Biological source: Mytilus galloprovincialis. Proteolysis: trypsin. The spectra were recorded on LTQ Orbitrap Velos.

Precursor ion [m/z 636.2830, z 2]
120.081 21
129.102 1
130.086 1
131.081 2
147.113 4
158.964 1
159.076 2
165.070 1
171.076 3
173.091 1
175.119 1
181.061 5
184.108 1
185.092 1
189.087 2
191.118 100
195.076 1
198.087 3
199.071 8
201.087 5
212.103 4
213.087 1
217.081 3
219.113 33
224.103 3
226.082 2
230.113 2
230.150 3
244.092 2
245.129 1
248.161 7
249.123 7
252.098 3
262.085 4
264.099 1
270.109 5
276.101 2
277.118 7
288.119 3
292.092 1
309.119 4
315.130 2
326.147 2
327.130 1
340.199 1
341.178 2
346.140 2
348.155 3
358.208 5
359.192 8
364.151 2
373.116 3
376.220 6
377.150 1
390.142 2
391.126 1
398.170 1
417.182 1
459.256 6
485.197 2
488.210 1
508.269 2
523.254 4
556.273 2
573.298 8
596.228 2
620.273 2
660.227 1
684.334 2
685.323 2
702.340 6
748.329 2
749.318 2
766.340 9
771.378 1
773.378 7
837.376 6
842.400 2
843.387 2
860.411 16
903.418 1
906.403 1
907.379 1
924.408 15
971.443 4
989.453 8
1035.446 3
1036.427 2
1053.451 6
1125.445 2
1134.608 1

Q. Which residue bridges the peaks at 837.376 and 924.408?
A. For a gap of 87.032, the match is serine (S), with residue mass 87.032.

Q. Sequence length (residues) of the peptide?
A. 11 residues long.

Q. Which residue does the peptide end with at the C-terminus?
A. The residue is lysine (K).

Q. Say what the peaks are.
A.
- y1, 147.113
- y2, 248.161
- y3, 376.220
- y4, 523.254
- y6, 766.340
- y7, 837.376
- y8, 924.408
- y9, 1053.451
- b2, 219.113
- b3, 348.155
- b10, 1125.445
- y1-H2O, 129.102
- y1-NH3, 130.086
- y2-H2O, 230.150
- y3-H2O, 358.208
- y3-NH3, 359.192
- y4-CH4SO, 459.256
- y5-CH4SO, 573.298
- y5-NH3, 620.273
- y6-CH4SO, 702.340
- y6-H2O, 748.329
- y7-CH4SO, 773.378
- y8-CH4SO, 860.411
- y8-H2O, 906.403
- y8-NH3, 907.379
- y9-CH4SO, 989.453
- y9-H2O, 1035.446
- y9-NH3, 1036.427
- b5-H2O, 488.210
- a2, 191.118
- int. SA-CO, 131.081
- int. SA, 159.076
- int. AE-CO, 173.091
- int. ES-CO, 189.087
- int. ES-H2O, 199.071
- int. AE, 201.087
- int. QT-H2O, 212.103
- int. ES, 217.081
- int. EN-H2O, 226.082
- int. QT, 230.113
- int. EN, 244.092
- int. FE-CO, 249.123
- int. NM[+15.9949], 262.085
- int. ESA-H2O, 270.109
- int. M[+15.9949]Q, 276.101
- int. FE, 277.118
- int. ESA, 288.119
- int. AEN, 315.130
- int. FES-H2O, 346.140
- int. FES, 364.151
- int. ENM[+15.9949]-H2O, 373.116
- int. M[+15.9949]QT, 377.150
- int. NM[+15.9949]Q, 390.142
- int. ENM[+15.9949], 391.126
- imm(F), 120.081

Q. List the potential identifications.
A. AFESAENM[+15.9949]QTK, 99%

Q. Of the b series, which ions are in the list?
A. b2, b3 and b10.

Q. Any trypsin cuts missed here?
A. Zero missed sites.